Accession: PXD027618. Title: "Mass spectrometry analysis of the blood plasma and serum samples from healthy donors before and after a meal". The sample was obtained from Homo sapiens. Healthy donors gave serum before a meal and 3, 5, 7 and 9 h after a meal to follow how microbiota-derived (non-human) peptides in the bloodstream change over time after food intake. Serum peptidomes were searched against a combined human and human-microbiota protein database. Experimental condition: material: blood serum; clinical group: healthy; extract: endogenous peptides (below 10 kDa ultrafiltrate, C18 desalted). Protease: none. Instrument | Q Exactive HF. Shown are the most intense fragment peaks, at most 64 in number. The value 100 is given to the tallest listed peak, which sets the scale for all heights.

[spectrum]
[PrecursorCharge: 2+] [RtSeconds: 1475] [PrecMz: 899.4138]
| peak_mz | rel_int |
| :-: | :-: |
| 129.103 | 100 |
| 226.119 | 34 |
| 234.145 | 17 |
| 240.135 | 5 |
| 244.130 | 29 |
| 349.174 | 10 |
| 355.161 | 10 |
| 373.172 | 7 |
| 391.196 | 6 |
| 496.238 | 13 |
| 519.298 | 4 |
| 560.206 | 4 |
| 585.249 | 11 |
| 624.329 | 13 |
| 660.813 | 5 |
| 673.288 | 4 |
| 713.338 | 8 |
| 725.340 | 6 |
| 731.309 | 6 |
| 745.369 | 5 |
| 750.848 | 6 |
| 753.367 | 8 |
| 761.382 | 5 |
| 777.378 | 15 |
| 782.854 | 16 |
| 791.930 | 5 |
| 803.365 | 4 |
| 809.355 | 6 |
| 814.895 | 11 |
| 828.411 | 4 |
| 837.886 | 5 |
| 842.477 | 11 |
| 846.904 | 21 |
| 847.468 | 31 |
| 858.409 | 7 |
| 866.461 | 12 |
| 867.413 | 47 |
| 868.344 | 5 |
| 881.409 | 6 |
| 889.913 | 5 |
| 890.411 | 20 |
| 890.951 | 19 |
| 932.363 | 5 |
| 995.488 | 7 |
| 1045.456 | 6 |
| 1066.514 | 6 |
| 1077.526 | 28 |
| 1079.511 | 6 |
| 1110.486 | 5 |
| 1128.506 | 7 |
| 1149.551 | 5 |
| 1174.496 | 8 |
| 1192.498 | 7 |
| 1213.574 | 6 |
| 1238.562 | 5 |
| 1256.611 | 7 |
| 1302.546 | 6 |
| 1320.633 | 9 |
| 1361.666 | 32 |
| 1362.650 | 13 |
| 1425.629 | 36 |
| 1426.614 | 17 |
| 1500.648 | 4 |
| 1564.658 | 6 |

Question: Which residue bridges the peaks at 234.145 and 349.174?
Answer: The gap is 115.029, which matches aspartate (D), residue mass 115.027.

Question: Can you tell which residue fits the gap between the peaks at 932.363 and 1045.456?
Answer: The spacing of 113.093 matches leucine or isoleucine (L/I), whose residue mass is 113.084.

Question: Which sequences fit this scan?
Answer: [Acetyl]-SDKPDM[Oxidation]AEIEKFDKS (confidence 0.99)

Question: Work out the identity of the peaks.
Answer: 234.145: y2; 349.174: y3; 355.161: b3-H2O; 373.172: b3; 391.196: int. KFD; 496.238: y4; 585.249: b5; 624.329: y5; 673.288: int. PDM[Oxidation]AEI; 713.338: y12^2+; 725.340: b12^2+; 753.367: y6; 777.378: y13^2+; 782.854: b13^2+; 837.886: b14-H2O^2+; 846.904: b14^2+; 866.461: y7; 867.413: p-CH4SO^2+; 890.411: p-H2O^2+; 932.363: b8; 995.488: y8; 1045.456: b9; 1110.486: b10-CH4SO; 1174.496: b10; 1213.574: y10; 1425.629: y12; 1564.658: b13

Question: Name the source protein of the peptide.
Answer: Thymosin beta-4 (TMSB4X, P62328), residues 2 to 16.

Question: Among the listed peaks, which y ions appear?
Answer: y2, y3, y4, y5, y6, y7, y8, y10, y12 and y13.

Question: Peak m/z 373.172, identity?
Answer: Ion: b3. m/z: 373.172. Corresponds to the first 3 residues (SDK), charge 1+.